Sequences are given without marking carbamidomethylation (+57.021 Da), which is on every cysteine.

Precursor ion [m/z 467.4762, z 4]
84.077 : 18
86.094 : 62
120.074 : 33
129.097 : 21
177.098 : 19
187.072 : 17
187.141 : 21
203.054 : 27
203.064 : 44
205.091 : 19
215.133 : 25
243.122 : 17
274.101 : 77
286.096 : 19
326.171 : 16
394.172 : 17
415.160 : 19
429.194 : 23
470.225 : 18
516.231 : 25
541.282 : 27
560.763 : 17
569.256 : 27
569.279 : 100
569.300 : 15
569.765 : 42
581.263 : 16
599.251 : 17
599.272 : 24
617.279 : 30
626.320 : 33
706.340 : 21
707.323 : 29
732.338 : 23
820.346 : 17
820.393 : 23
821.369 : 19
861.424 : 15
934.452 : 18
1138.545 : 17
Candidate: SDALETLGFLNHYQMK 99%
Chemical formula: C83H127N21O26S | Theoretical neutral mass: 1865.8982 Da | Precursor error: -12.0 ppm | Explained intensity: 43% | Backbone bonds with an ion: 8 of 15 | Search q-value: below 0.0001 | Protein: Heterogeneous nuclear ribonucleoprotein L (HNRNPL, P14866) | Residues: 553-568 | Measured neutral mass: 1865.876 Da
Fragment matches:
86.09 Imm-L/I
187.07 int DA
203.06 b2+
274.10 b3+
516.23 b5+
560.76 y9-NH3++
569.28 y4+
599.27 b6-H2O+
617.28 b6+
706.34 y5+
820.39 y6+
934.45 b9+

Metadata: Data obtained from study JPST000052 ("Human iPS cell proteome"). Taxon: Homo sapiens. Proteome profiling of a human induced pluripotent stem cell line by one-shot nano LC-MS/MS using meter-scale monolithic silica capillary columns. The study assesses the depth and speed of single-run proteome analysis rather than comparing biological conditions. Sample details: strain: 201B7 (induced pluripotent stem cell line); material: cells. Cleaved with trypsin. Instrument: TripleTOF 5600.